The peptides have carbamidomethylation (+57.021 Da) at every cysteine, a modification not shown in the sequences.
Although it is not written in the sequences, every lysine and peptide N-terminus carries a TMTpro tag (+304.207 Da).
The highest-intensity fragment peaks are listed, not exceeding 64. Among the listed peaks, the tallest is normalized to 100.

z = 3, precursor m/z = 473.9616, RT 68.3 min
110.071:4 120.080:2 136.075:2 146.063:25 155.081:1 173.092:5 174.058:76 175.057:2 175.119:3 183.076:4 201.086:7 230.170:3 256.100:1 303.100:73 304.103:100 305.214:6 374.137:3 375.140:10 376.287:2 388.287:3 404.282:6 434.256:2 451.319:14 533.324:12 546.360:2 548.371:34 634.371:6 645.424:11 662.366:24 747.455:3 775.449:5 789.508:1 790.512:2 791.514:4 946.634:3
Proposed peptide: VEELPPK (confidence 99%)
Formula: C53[13C]14H112N10[15N]4O18 | Error: -0.0 ppm | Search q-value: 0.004 | Neutral mass: 1418.863 Da
Interpreted peaks: 451.319 = y1, 548.371 = y2, 645.424 = y3, 404.282 = b1, 533.324 = b2, 662.366 = b3, 775.449 = b4, 376.287 = a1, 634.371 = a3, 747.455 = a4, 305.214 = cleaved tag

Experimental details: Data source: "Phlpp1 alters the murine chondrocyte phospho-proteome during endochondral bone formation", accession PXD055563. Source organism: Mus musculus. Experimental condition: material: chondrocytes; extract: total protein (unenriched); fraction: 12. Digestion of the proteins employed trypsin. The instrument was Orbitrap Fusion Lumos.